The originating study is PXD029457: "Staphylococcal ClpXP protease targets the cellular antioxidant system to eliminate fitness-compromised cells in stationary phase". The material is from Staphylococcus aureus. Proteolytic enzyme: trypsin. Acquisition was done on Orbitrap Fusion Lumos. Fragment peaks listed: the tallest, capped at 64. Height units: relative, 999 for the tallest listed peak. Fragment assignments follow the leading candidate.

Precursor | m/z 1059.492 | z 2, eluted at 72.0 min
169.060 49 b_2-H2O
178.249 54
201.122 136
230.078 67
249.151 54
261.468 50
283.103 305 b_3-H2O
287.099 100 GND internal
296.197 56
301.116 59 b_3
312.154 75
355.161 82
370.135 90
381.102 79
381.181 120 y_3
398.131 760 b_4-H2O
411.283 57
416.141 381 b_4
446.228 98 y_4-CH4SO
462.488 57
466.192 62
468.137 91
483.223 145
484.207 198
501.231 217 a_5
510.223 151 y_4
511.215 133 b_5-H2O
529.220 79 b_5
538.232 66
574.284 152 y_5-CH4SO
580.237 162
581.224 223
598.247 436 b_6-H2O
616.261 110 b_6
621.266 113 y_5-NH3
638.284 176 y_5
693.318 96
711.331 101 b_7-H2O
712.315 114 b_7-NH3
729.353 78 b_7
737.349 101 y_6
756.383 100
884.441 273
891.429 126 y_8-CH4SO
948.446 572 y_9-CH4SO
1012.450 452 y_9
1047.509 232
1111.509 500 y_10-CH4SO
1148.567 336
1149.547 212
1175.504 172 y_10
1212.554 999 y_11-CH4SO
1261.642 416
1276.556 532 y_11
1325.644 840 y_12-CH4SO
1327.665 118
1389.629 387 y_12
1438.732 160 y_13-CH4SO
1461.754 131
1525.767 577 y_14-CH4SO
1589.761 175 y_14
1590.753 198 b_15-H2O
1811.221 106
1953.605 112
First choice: EGNDISIITYGAM[Oxidation]VQESM[Oxidation]K
P(correct): 99%
Other possibilities: -
Modifications: oxidation on M13 and oxidation on M18 | Chemical formula: C88H144N22O34S2 | Cleavages seen: 12 of 18 | Neutral mass: 2116.969 Da | Residues the ladder does not order: E1-N3, G11-M13, S17-K19